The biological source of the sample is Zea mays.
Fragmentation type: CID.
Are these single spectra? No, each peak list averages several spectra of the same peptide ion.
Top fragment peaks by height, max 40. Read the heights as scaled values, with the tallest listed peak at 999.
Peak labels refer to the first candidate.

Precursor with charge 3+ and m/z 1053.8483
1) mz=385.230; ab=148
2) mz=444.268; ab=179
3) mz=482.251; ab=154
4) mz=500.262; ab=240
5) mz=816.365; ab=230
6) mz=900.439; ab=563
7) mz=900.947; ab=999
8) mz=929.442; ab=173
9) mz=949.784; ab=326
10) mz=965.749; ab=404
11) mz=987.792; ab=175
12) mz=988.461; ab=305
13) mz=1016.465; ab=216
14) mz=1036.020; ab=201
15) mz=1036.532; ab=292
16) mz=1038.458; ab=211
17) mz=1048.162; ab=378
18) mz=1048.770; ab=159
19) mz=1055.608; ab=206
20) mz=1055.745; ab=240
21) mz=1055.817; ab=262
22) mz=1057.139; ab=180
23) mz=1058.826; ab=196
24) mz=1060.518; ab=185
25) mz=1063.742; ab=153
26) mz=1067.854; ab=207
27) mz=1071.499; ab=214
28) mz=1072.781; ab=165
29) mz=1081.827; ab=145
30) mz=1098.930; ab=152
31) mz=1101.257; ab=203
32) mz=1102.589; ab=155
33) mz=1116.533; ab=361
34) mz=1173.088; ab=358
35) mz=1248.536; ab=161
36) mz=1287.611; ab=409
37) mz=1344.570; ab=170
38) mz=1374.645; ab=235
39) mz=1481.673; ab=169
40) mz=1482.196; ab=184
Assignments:
482.251 → b5-H2O
500.262 → b5
816.365 → b8
900.439 → y16^2
900.947 → y16^2 iso1
929.442 → b9
987.792 → y27^3
1036.020 → y19^2
1036.532 → y19^2 iso1
1048.162 → p-NH3^3
Candidates:
- VVDVSSNDLC[Carbamidomethyl]GTIPTSGPFEHIPLSNFEK (prob. 60%)